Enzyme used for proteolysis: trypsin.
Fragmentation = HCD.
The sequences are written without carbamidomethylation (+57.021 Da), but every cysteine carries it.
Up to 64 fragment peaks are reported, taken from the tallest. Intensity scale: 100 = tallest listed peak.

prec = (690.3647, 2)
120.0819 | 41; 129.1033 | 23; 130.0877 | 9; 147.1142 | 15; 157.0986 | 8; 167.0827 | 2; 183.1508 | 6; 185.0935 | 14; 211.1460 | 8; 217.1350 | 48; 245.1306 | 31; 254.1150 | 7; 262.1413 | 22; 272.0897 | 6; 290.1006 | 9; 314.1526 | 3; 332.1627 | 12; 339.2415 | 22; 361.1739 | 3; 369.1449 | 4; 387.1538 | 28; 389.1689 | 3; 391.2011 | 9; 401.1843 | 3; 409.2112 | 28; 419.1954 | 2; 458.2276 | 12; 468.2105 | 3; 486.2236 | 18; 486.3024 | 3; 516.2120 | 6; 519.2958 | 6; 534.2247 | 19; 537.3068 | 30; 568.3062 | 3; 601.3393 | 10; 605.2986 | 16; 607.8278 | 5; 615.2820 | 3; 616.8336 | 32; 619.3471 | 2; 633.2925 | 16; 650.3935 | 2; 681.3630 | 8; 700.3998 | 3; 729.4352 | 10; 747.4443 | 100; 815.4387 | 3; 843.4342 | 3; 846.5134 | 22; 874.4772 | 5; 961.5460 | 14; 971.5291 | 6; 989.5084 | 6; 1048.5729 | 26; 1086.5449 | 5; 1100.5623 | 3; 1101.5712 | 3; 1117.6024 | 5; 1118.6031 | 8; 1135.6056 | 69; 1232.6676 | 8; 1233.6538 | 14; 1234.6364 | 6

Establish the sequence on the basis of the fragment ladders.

The precursor ion (m/z 690.3647, charge 2+) has a neutral mass of 1378.715 Da.

y series, read from the C-terminus, starting from water plus a proton (19.018):
y1 147.1142: +128.0964 = K
y2 262.1413: +115.0271 = D
y3 409.2112: +147.0699 = F
y4 537.3068: +128.0956 = K
y5 650.3935: +113.0867 = L/I
y6 747.4443: +97.0508 = P
y7 846.5134: +99.0691 = V
y8 961.5460: +115.0326 = D
y9 1048.5729: +87.0269 = S
y10 1135.6056: +87.0327 = S
y11 1232.6676: +97.0620 = P
From the final y ion to the whole peptide (MH+): 147.05 = F

b series, N-terminal end first, starting from the mass of a proton (1.007):
b2 245.1306: +244.1233 = a gap consistent with F + P, or L/I + M
b3 332.1627: +87.0321 = S
b4 419.1954: +87.0327 = S
b5 534.2247: +115.0293 = D
b6 633.2925: +99.0678 = V
b8 843.4342: +210.1417 = a gap consistent with L/I + P
b9 971.5291: +128.0949 = K
b10 1118.6031: +147.0740 = F
Delta (MH+ - H2O - last b): 243.11 = a gap consistent with D + K, or G + W

The spectrum matches FPSSDVPIKFDK, whose calculated mass is 1378.713 Da. Note that the steps do not separate L from I.

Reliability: 0.99
Interpreted peaks: imm F at 120.0819, y1-H2O at 129.1033, y1-NH3 at 130.0877, y1 at 147.1142, PS-CO internal at 157.0986, PS-H2O internal at 167.0827, PI-CO internal at 183.1508, PS internal at 185.0935, PI internal at 211.1460, a2 at 217.1350, b2 at 245.1306, y2 at 262.1413, SSD-H2O internal at 272.0897, SSD internal at 290.1006, b3-H2O at 314.1526, b3 at 332.1627, PIK internal at 339.2415, PSSD internal at 387.1538, SSDV internal at 389.1689, y3-H2O at 391.2011, b4-H2O at 401.1843, y3 at 409.2112, b4 at 419.1954, PSSDV internal at 486.2236, b5-H2O at 516.2120, y4-H2O at 519.2958, b5 at 534.2247, y4 at 537.3068, y10++ at 568.3062, PIKFD internal at 601.3393, a6 at 605.2986, y11-H2O++ at 607.8278, b6-H2O at 615.2820, y11++ at 616.8336, b6 at 633.2925, y5 at 650.3935, parent-H2O++ at 681.3630, y6-H2O at 729.4352, y6 at 747.4443, a8 at 815.4387, b8 at 843.4342, y7 at 846.5134, y8 at 961.5460, b9 at 971.5291, y9 at 1048.5729, b10-NH3 at 1101.5712, y10-H2O at 1117.6024, b10 at 1118.6031, y10 at 1135.6056, y11 at 1232.6676